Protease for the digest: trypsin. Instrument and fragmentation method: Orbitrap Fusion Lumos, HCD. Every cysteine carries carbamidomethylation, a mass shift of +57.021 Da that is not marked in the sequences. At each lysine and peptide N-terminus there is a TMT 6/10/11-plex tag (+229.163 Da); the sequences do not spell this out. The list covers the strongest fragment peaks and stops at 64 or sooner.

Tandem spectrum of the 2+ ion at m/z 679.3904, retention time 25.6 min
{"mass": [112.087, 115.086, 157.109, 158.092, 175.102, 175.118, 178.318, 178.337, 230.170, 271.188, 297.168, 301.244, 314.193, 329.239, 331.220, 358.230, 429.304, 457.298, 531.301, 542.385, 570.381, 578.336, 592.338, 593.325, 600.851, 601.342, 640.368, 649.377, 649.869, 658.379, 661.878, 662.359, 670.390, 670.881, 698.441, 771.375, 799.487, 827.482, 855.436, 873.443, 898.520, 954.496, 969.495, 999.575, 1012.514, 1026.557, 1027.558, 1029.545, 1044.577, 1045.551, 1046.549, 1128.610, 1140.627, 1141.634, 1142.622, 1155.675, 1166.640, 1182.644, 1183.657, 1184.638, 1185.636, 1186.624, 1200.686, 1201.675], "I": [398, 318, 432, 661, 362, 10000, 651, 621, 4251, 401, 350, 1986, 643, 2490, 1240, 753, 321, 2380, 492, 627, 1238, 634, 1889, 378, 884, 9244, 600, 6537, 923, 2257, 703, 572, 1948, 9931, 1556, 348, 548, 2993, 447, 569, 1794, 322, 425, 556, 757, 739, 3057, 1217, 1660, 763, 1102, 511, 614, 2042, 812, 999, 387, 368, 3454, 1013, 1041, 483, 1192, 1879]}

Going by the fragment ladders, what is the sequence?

The precursor at m/z 679.3904, charge 2+, has a neutral mass of 1356.766 Da.

Reading the y ions from the C-terminus, with water plus a proton (19.018) as the start:
y1 175.118: +156.100 = R
y2 331.220: +156.102 = R
y4 531.301: +200.081 = maybe A + E; order not shown
y ion 1029.545: +498.244 = an unresolved gap
From the last y ion to the intact peptide (MH+): 328.23 = V with the terminal +229.16

Stepping through the b ions from the N-terminus, beginning from a proton (1.007):
b1 329.239: +328.232 = V with the terminal +229.16
b2 457.298: +128.059 = Q
b3 570.381: +113.083 = L/I
b4 698.441: +128.060 = Q
b5 827.482: +129.041 = E
b6 898.520: +71.038 = A
b7 1027.558: +129.038 = E
b8 1183.657: +156.099 = R
From the last b ion up to MH+ less water: 156.11 = R

Match: VQLQEAERR, calculated mass 1356.768 Da. These steps cannot tell L from I.

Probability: 0.99
Ion assignments:
| m/z | ion |
|---|---|
| 175.118 | y(1) |
| 670.881 | p-NH3 2+ |
| 230.170 | whole tag |
| 1183.657 | b(8) |
| 1027.558 | b(7) |
| 827.482 | b(5) |
| 329.239 | b(1) |
| 457.298 | b(2) |
| 301.244 | a(1) |
| 670.390 | p-H2O 2+ |
| 592.338 | b(8) 2+ |
| 898.520 | b(6) |
| 698.441 | b(4) |
| 331.220 | y(2) |
| 570.381 | b(3) |
| 1029.545 | y(8) |
| 1155.675 | a(8) |
| 1012.514 | y(8)-NH3 |
| 158.092 | y(1)-NH3 |
| 314.193 | y(2)-NH3 |
| 542.385 | a(3) |
| 799.487 | a(5) |
| 531.301 | y(4) |
| 157.109 | y(1)-H2O |
| 112.087 | imm(R-NH3) |
| 1166.640 | b(8)-NH3 |
| 771.375 | y(6)-NH3 |
| 429.304 | a(2) |